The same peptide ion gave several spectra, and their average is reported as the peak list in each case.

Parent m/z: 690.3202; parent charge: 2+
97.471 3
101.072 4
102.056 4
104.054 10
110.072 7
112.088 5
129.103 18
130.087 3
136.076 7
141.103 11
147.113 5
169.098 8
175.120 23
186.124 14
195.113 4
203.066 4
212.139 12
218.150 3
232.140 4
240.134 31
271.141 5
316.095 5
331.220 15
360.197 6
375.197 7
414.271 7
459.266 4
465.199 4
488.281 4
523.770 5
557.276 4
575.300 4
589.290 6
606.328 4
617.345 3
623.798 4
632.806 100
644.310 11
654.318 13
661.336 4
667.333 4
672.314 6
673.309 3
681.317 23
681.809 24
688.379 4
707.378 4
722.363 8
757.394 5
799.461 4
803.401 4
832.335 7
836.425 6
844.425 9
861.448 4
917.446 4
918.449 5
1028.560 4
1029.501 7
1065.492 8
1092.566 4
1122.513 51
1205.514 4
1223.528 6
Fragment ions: 632.806 -> y12^2+, 681.809 -> parent-NH3^2+, 175.120 -> y1, 681.317 -> parent-H2O^2+, 331.220 -> y2, 644.310 -> y6-NH3, 104.054 -> immonium M, 844.425 -> y8-NH3, 1029.501 -> y10-NH3, 589.290 -> y11^2+, 757.394 -> y7-NH3, 112.088 -> immonium R-NH3, 523.770 -> y10^2+, 316.095 -> b3-H2O, 557.276 -> y5-NH3, 101.072 -> immonium Q, 203.066 -> b2, 102.056 -> immonium E, 1205.514 -> b12, 661.336 -> y6, 623.798 -> y12-H2O^2+, 861.448 -> y8
Candidates, best first:
- DSMGQSLSGGERR	0.99
Modified residues: none
Chemical formula: C52H90N20O22S
Calculated monoisotopic mass: 1378.6259 Da
Matched intensity: 47%

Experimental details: Species of origin: Escherichia coli. Precursor fragmentation: HCD.